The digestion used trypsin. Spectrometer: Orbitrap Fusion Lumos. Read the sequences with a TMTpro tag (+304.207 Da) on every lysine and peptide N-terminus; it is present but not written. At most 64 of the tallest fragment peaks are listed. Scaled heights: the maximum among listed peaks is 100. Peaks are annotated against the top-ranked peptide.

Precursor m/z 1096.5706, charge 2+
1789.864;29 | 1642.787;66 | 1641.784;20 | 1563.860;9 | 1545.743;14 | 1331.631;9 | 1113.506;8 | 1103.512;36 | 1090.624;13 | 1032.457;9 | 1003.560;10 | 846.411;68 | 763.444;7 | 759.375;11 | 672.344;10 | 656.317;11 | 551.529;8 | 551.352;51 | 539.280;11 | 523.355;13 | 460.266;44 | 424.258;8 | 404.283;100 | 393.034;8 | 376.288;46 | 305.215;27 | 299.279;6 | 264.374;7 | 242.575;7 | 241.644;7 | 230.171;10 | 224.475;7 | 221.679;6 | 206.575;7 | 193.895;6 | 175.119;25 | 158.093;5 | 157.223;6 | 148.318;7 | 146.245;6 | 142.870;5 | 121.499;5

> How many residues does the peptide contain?
18 residues.

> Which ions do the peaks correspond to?
m/z 175.119: y1
m/z 460.266: y3
m/z 672.344: y5
m/z 759.375: y6
m/z 846.411: y7
m/z 1103.512: y10
m/z 1331.631: y12
m/z 1641.784: y16
m/z 404.283: b1
m/z 551.352: b2
m/z 158.093: y1-NH3
m/z 376.288: a1
m/z 523.355: a2
m/z 424.258: int(PGGVL)
m/z 539.280: int(PGGVLD)
m/z 305.215: tag ion

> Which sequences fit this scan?
1. VFPGGVLDAADSSPDWVR	99%

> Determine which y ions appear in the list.
y1, y3, y5, y6, y7, y10, y12 and y16.